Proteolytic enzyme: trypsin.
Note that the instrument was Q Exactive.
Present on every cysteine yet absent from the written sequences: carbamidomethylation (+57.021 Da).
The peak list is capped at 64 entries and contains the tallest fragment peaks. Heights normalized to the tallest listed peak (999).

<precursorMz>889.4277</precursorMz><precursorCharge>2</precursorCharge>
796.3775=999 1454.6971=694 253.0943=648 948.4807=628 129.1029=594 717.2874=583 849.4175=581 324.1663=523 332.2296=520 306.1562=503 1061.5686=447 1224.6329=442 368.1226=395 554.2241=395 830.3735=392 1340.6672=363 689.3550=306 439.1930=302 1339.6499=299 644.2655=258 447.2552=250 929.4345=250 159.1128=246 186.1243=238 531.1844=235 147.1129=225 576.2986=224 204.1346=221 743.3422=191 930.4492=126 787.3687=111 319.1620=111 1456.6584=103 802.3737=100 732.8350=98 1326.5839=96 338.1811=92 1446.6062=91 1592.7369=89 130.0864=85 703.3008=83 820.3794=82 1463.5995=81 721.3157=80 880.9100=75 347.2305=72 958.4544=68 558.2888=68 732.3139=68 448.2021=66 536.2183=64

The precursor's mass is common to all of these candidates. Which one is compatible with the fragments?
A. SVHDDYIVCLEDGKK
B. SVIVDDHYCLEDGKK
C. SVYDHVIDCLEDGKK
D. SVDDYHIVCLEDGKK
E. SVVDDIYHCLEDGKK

The answer is A. Matched b and y fragment ions: 18 for A, 8 for B, 8 for C, 12 for D and 8 for E.

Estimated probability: 98%
Peak labels: 129.1029 [y1-H2O]; 130.0864 [y1-NH3]; 147.1129 [y1]; 159.1128 [a2]; 186.1243 [int(GK)]; 253.0943 [int(HD)]; 306.1562 [b3-H2O]; 324.1663 [b3]; 332.2296 [y3]; 368.1226 [int(HDD)]; 439.1930 [b4]; 447.2552 [y4]; 531.1844 [int(HDDY)]; 536.2183 [b5-H2O]; 554.2241 [b5]; 558.2888 [y5-H2O]; 576.2986 [y5]; 717.2874 [b6]; 787.3687 [y13-H2O^2]; 796.3775 [y13^2]; 802.3737 [a7]; 830.3735 [b7]; 849.4175 [y7]; 880.9100 [prec-NH3^2]; 929.4345 [b8]; 948.4807 [y8]; 1061.5686 [y9]; 1224.6329 [y10]; 1339.6499 [y11]; 1446.6062 [b12]; 1454.6971 [y12]